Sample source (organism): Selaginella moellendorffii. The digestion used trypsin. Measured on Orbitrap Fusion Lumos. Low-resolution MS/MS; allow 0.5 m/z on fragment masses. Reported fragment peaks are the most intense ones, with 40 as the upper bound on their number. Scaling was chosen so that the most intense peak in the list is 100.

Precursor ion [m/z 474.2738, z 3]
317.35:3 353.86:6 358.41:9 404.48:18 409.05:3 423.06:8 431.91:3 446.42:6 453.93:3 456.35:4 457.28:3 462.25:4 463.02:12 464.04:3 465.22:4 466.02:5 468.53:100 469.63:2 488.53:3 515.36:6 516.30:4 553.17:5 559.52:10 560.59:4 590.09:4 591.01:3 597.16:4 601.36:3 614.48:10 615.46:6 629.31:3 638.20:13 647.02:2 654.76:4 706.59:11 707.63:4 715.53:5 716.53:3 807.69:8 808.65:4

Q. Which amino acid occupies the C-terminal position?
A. Lysine, symbol K.

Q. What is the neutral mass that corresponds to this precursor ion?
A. Computed: 1419.800 Da. Method: (m/z − 1.00728) × 3.

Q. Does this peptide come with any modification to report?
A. None.

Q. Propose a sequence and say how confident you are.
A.
#1 KLDSAVTFLEGLK: 0.99

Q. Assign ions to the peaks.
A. 317.35 is y_3 | 353.86 is y_6^2+ | 358.41 is b_7^2+ | 404.48 is y_7^2+ | 431.91 is b_8^2+ | 446.42 is y_4 | 453.93 is y_8^2+ | 468.53 is parent-H2O^3+ | 488.53 is b_9^2+ | 515.36 is b_5 | 559.52 is y_5 | 560.59 is y_5 isotope | 614.48 is b_6 | 638.20 is b_12^2+ or y_12-H2O^2+ | 647.02 is y_12^2+ | 706.59 is y_6 | 707.63 is y_6 isotope | 715.53 is b_7 | 716.53 is b_7 isotope | 807.69 is y_7 | 808.65 is y_7 isotope

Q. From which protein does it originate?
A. Plant heme peroxidase family profile domain-containing protein (SELMODRAFT_133248, D8T6U6), residues 80 to 92; it is shared, with other genes numbering 1.

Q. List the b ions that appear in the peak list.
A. b5, b6, b7, b8 and b9.

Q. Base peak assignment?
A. Ion: parent-H2O^3+. m/z: 468.53. Corresponds to the whole peptide after loss of water.